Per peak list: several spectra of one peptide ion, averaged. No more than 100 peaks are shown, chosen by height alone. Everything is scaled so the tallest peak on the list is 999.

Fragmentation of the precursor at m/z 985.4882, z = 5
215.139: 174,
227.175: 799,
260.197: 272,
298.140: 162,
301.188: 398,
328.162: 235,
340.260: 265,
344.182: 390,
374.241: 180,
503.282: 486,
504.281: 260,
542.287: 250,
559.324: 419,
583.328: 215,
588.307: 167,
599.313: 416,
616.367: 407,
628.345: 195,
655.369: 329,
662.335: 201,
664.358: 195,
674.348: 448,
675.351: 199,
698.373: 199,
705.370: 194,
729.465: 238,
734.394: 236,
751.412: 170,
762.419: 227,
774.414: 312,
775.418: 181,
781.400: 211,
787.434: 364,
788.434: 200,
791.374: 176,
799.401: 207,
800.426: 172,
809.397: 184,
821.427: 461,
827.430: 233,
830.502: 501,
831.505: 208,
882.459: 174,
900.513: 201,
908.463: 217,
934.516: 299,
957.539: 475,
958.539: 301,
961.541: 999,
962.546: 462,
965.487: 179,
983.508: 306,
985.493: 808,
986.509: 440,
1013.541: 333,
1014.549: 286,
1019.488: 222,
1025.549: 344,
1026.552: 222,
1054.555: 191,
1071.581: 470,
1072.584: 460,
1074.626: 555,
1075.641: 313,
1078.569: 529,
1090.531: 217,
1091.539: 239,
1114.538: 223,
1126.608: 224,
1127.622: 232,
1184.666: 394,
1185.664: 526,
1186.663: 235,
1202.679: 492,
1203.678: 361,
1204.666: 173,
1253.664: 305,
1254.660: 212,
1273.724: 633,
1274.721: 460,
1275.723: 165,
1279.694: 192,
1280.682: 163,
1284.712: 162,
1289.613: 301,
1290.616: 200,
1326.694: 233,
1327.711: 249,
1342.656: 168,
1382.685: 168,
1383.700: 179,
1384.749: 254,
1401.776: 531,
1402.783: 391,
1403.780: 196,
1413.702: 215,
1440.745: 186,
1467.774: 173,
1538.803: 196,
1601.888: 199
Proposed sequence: GYGQNIVEELGEFAGVPVWNGLTNEFHPTQILADLMTMLEHAPGK [strong]
Chemical formula: C222H336N56O67S2 | Calculated monoisotopic mass: 4922.4048 Da | Matched intensity: 12% | Bonds covered: 9 of 44
Marked peaks:
301.19: y3
734.39: y7-NH3
751.41: y7
882.46: y8
965.49: y9-H2O
983.51: y9
985.49: p 5+
1114.54: y10
1289.61: b12
1290.62: b12 13C
1342.66: y12
1382.69: y25 2+
1413.70: y13

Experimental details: organism=Escherichia coli. Note that fragmentation was by HCD.